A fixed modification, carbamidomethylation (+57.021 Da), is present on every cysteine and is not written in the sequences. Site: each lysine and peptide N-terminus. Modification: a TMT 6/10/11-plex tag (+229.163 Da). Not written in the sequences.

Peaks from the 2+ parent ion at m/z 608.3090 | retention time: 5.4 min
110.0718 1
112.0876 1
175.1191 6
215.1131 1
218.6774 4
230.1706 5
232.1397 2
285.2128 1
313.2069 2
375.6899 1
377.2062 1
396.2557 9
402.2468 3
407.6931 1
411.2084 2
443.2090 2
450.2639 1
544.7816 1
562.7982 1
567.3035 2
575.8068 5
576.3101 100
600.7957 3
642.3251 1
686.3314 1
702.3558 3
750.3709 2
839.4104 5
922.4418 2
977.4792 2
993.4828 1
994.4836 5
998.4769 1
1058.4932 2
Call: M[Oxidation]HGNEAVGR
Reliability: confident, 99%
Mods: oxidation on M1; Formula: C46[13C]4H83N16[15N]O16S; Intensity explained: 75%; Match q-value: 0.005; Protein match: Carboxypeptidase E (Cpe, P15087); Species: Rattus norvegicus; Peptide ends: one end was not made by the enzyme; Order not fixed by the main ion series: G3-E5
Annotated peaks:
p-CH4SO++	576.3101
y_1	175.1191
y_8	839.4104
whole tag	230.1706
y_4	402.2468
y_7	702.3558
y_8-H2O++	411.2084
b_6++	443.2090
b_5-CH4SO	750.3709
y_2	232.1397
y_2-NH3	215.1131
b_1	377.2062
b_5++	407.6931
immonium R-NH3	112.0876
b_2-CH4SO	450.2639
immonium H	110.0718

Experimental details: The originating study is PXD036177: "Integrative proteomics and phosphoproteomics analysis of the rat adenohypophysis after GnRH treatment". The sample derives from Rattus norvegicus. Conditions of this sample: material: adenohypophysis; multiplexed conditions: negative control and GnRH (gonadorelin) treated. The proteins were cleaved with trypsin. For these measurements the instrument was Q Exactive HF and fragmentation was done by HCD.